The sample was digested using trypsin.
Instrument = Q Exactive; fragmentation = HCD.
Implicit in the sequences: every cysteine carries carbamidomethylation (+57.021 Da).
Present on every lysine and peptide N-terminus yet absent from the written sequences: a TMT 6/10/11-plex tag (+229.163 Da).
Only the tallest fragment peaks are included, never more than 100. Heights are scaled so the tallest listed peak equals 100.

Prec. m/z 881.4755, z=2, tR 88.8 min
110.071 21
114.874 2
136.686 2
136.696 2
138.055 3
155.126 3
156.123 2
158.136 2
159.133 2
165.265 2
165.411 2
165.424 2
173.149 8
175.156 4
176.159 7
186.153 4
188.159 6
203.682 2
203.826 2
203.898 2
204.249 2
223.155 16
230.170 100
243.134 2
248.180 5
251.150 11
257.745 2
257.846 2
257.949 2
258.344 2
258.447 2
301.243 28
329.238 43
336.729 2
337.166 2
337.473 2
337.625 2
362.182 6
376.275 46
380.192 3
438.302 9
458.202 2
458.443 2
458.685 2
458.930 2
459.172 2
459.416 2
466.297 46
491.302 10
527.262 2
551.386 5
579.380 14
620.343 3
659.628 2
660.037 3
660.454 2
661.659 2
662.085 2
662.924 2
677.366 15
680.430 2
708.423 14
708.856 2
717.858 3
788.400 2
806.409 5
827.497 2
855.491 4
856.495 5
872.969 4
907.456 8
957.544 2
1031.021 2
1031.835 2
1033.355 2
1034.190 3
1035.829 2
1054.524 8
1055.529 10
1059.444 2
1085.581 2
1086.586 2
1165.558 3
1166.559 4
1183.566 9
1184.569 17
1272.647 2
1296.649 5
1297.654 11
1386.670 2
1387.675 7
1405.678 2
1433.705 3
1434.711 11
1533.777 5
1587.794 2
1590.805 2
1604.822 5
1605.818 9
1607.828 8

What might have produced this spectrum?
VHIEFTEGEDK - confident, 99%

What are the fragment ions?
imm. H = 110.07; internal-HI-CO = 223.16; tag ion = 230.17; internal-IE = 243.13; internal-HI = 251.15; a1 = 301.24; b1 = 329.24; internal-HIE-H2O = 362.18; y1 = 376.28; internal-HIE = 380.19; a2 = 438.30; b2 = 466.30; y2 = 491.30; internal-HIEF = 527.26; a3 = 551.39; b3 = 579.38; y3 = 620.34; y4 = 677.37; a4 = 680.43; b4 = 708.42; y5-H2O = 788.40; y5 = 806.41; a5 = 827.50; b5 = 855.49; y6 = 907.46; y7 = 1054.52; y7 M+1 = 1055.53; b7 = 1085.58; b7 M+1 = 1086.59; y8-H2O = 1165.56; y8 = 1183.57; y9 = 1296.65; b10 = 1386.67; y10 = 1433.71